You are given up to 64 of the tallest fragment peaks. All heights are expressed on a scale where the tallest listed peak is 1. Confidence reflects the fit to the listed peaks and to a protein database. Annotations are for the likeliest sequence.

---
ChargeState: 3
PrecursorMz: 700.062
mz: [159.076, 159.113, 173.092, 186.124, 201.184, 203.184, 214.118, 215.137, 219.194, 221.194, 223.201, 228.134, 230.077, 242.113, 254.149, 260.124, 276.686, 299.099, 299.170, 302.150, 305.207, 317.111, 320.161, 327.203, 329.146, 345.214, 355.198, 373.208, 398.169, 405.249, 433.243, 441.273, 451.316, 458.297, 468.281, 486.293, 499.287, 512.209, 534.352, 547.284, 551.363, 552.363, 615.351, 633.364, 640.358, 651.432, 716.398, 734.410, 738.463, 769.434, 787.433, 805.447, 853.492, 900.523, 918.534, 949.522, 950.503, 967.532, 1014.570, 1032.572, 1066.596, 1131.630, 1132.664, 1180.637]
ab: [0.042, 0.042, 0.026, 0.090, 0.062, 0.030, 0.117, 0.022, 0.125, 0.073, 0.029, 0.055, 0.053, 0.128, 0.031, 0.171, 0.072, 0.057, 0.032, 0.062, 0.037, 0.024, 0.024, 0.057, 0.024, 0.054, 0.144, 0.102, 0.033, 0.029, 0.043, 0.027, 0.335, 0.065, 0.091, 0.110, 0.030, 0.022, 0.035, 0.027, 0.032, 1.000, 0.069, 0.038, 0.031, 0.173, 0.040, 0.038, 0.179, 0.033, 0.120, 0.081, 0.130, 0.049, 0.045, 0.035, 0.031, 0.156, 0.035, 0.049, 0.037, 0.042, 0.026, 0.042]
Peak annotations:
159.08,b2
173.09,TA internal
186.12,NV-CO internal
214.12,NV internal
215.14,TL internal
228.13,IN internal
230.08,ND internal
242.11,b3-H2O
260.12,b3
276.69,y2(2+)
299.10,NDS-H2O internal
299.17,AIN internal
302.15,FTA-H2O internal
317.11,NDS internal
320.16,FTA internal
327.20,INV internal
329.15,VND internal
345.21,a4
355.20,b4-H2O
373.21,b4
433.24,LFTA internal
451.32,y1
458.30,a5
468.28,b5-H2O
486.29,b5
534.35,y2-H2O
552.36,y2
615.35,b6-H2O
633.36,b6
651.43,y3
716.40,b7-H2O
734.41,b7
738.46,y4
787.43,b8-H2O
805.45,b8
853.49,y5
900.52,b9-H2O
918.53,b9
949.52,y6-H2O
950.50,y6-NH3
967.53,y6
1014.57,b10-H2O
1032.57,b10
1066.60,y7
1131.63,b11
1180.64,y8
Best hit: TGTLLFTAINVNDSVTK[+304.2054]
How sure: very strong, 99%
Theoretical neutral mass: 2097.1624 Da; Matched intensity: 86%; Backbone bonds with an ion: 15 of 16; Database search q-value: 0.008; Protein: Adenosylhomocysteinase (PHATRDRAFT_18319, B7FT14); Protein's organism: Phaeodactylum tricornutum; Measured neutral mass: 2097.164 Da; Order taken from the database: T1-G2

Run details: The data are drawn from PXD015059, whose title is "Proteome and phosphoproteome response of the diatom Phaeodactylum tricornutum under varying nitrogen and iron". Organism(s): Phaeodactylum tricornutum. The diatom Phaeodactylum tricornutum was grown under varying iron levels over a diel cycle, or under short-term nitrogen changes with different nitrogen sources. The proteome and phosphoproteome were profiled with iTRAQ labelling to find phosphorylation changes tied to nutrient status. Conditions of this sample: material: cells. Protease for the digest: trypsin. The experiment used LTQ Orbitrap Velos as its mass spectrometer.